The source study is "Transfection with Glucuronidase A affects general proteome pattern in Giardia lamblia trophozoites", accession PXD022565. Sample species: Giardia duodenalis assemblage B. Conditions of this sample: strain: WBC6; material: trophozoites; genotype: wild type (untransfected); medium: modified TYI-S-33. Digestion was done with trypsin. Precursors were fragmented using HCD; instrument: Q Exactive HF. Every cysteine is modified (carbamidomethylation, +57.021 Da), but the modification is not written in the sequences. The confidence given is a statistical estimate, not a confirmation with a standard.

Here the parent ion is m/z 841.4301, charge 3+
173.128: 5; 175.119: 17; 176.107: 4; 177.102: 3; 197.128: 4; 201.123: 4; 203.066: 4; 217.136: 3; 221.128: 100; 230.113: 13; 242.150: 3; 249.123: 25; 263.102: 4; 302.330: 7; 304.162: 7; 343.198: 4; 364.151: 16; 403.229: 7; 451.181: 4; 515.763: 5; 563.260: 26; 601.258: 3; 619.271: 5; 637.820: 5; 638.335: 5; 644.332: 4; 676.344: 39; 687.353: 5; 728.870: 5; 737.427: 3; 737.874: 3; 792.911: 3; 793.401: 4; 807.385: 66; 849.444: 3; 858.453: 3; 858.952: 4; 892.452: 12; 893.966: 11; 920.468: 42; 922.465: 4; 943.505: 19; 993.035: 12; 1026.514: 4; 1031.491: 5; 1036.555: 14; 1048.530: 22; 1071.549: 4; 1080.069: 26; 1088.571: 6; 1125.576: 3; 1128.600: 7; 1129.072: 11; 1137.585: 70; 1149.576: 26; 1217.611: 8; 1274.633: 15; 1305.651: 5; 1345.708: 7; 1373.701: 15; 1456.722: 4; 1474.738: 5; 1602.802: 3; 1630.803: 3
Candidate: TFDSSVVRPVEGVTQLMLCVER
Estimated confidence: 0.99
Lower-ranked matches: -
Mods: only the fixed ones
Calculated monoisotopic mass: 2521.2669 Da
Precursor error: +0.6 ppm
Share of listed intensity explained: 94%
Backbone bonds with an ion: 19 of 21
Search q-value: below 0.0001
Observed mass: 2521.268 Da
Ion assignments:
175.119 → y1
304.162 → y2
403.229 → y3
563.260 → y4
676.344 → y5
807.385 → y6
920.468 → y7
1048.530 → y8
1149.576 → y9
1305.651 → y11
1630.803 → y14
893.966 → y15²⁺
943.505 → y16²⁺
993.035 → y17²⁺
1036.555 → y18²⁺
1080.069 → y19²⁺
1137.585 → y20²⁺
249.123 → b2
364.151 → b3
451.181 → b4
892.452 → b8
1088.571 → b10
1217.611 → b11
1274.633 → b12
637.820 → b12²⁺
1373.701 → b13
687.353 → b13²⁺
1474.738 → b14
737.874 → b14²⁺
1602.802 → b15
858.453 → b16²⁺
1031.491 → y8-NH3
515.763 → y8-H2O²⁺
644.332 → y11-H2O²⁺
1129.072 → y20-NH3²⁺
619.271 → b6-H2O
1071.549 → b10-NH3
1456.722 → b14-H2O
728.870 → b14-H2O²⁺
792.911 → b15-H2O²⁺
793.401 → b15-NH3²⁺
849.444 → b16-H2O²⁺
221.128 → a2
1345.708 → a13
173.128 → internal-VT-CO
197.128 → internal-PV
201.123 → internal-VT
203.066 → internal-DS
230.113 → internal-TQ
242.150 → internal-QL
263.102 → internal-FD
343.198 → internal-TQL
858.952 → b16²⁺+i